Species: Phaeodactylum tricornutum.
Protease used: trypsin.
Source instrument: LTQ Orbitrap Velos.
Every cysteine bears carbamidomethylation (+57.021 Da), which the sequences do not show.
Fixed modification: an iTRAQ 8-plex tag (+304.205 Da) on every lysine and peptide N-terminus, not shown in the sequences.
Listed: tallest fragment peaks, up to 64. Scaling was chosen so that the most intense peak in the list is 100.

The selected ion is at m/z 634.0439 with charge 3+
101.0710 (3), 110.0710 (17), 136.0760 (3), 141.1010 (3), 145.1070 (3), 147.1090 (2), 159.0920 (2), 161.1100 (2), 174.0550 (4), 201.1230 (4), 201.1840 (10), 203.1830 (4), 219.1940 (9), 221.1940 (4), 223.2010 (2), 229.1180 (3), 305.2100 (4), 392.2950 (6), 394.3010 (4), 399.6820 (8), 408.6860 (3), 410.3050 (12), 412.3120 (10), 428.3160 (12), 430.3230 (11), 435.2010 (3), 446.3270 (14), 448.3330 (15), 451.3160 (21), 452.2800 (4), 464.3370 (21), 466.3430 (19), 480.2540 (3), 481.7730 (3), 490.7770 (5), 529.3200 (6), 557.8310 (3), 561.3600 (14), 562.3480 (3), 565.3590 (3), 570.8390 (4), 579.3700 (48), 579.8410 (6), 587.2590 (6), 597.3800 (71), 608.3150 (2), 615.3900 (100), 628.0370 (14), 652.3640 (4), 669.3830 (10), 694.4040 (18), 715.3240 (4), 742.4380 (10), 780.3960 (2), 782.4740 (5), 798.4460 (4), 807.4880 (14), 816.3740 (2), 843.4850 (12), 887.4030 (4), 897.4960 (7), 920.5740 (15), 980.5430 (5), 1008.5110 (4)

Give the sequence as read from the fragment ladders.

Converting the precursor at m/z 634.0439 (3+) to neutral mass gives 1899.110 Da.

With water plus a proton (19.018) as the starting point, the y ladder from the C-terminus reads:
y1 451.3160: +432.2982 = K(+304.21)
y2 579.3700: +128.0540 = Q
y3 742.4380: +163.0680 = Y
y4 843.4850: +101.0470 = T
y5 980.5430: +137.0580 = H
What remains between the final y ion and the whole peptide (MH+)? 919.57 = residues left unassigned

The b series goes from the N-terminus, and its starting value is a proton (1.007):
b1 452.2800: +451.2727 = F with the terminal +304.21
b2 565.3590: +113.0790 = L/I
b3 694.4040: +129.0450 = E
b4 807.4880: +113.0840 = L/I
b5 920.5740: +113.0860 = L/I

Matched to FLEILHTYQK, 1899.108 Da calc. Caveat: nothing in these steps tells L from I.

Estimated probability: 99%
Fragment assignments: 101.07 imm. Q | 110.07 imm. H | 136.08 imm. Y | 305.21 whole tag | 451.32 y1 | 452.28 b1 | 481.77 y5-H2O²⁺ | 490.78 y5²⁺ | 529.32 b6²⁺ | 561.36 y2-H2O | 562.35 y2-NH3 | 565.36 b2 | 570.84 b7-H2O²⁺ | 579.37 y2 | 579.84 b7²⁺ | 628.04 prec-H2O³⁺ | 652.36 b8-H2O²⁺ | 694.40 b3 | 742.44 y3 | 807.49 b4 | 843.49 y4 | 920.57 b5 | 980.54 y5